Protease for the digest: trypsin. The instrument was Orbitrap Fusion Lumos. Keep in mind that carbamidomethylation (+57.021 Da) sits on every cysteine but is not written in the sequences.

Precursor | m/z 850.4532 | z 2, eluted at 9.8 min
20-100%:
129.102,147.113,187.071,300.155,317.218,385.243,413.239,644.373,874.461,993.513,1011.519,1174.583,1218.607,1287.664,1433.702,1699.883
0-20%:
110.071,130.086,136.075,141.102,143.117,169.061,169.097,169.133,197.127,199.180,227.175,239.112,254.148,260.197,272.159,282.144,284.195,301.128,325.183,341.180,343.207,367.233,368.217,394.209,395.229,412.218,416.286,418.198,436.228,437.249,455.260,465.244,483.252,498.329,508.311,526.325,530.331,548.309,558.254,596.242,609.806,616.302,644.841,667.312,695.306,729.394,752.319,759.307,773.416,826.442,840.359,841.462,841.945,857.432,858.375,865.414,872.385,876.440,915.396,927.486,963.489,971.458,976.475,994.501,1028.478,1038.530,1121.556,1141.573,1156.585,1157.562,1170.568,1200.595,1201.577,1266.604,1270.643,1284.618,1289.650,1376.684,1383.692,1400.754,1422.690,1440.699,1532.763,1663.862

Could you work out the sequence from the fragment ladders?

A precursor at m/z 850.4532 with charge 2+ means a neutral mass of 1698.892 Da.

The y series is read from the C-terminus and starts from water plus a proton (19.018):
y1 147.113: +128.095 = K
y2 260.197: +113.084 = L/I
y3 317.218: +57.021 = G
y4 416.286: +99.068 = V
y5 530.331: +114.045 = N
y6 644.373: +114.042 = N
y7 773.416: +129.043 = E
y8 874.461: +101.045 = T
y9 1011.519: +137.058 = H
y10 1174.583: +163.064 = Y
y11 1287.664: +113.081 = L/I
y12 1400.754: +113.090 = L/I
From the final y ion to the full peptide (MH+): 299.15 = possibly L/I + W

Stepping through the b ions from the N-terminus, beginning from a proton (1.007):
b ion 187.071: +186.064 = possibly W, or A + D, or E + G
b ion 300.155: +113.084 = L/I
b ion 413.239: +113.084 = L/I
b ion 526.325: +113.086 = L/I
b ion 826.442: +300.117 = possibly H + Y, or N + W
b ion 927.486: +101.044 = T
b ion 1170.568: +243.082 = possibly D + Q, or E + N, or G + W
b ion 1284.618: +114.050 = N
b ion 1383.692: +99.074 = V
b ion 1440.699: +57.007 = G
Taking water and the last b ion from MH+ leaves 241.19 = possibly K + L/I

Reading, N- to C-terminus: [gap 186.064]LLLYHTENNVGLK (unresolved stretches are given as masses). Mass does not tell L from I, so L stands for either.

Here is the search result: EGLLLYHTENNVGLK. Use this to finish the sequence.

186.064 = EG (calculated 186.064)
Calculated mass 1698.894 Da; observed 1698.892 Da.

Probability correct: 99%
Fragment ions:
m/z 147.113: y1
m/z 260.197: y2
m/z 317.218: y3
m/z 416.286: y4
m/z 530.331: y5
m/z 644.373: y6
m/z 773.416: y7
m/z 874.461: y8
m/z 1011.519: y9
m/z 1174.583: y10
m/z 1287.664: y11
m/z 1400.754: y12
m/z 187.071: b2
m/z 300.155: b3
m/z 413.239: b4
m/z 526.325: b5
m/z 826.442: b7
m/z 927.486: b8
m/z 1170.568: b10
m/z 1284.618: b11
m/z 1383.692: b12
m/z 1440.699: b13
m/z 129.102: y1-H2O
m/z 130.086: y1-NH3
m/z 857.432: y8-NH3
m/z 993.513: y9-H2O
m/z 994.501: y9-NH3
m/z 1156.585: y10-H2O
m/z 1157.562: y10-NH3
m/z 1270.643: y11-NH3
m/z 169.061: b2-H2O
m/z 282.144: b3-H2O
m/z 395.229: b4-H2O
m/z 508.311: b5-H2O
m/z 1038.530: b9-H2O
m/z 1266.604: b11-H2O
m/z 1422.690: b13-H2O
m/z 272.159: a3
m/z 385.243: a4
m/z 498.329: a5
m/z 841.945: prec-NH3++
m/z 199.180: int LL-CO
m/z 227.175: int LL
m/z 239.112: int HT
m/z 284.195: int GLL
m/z 301.128: int YH
m/z 110.071: imm H
m/z 136.075: imm Y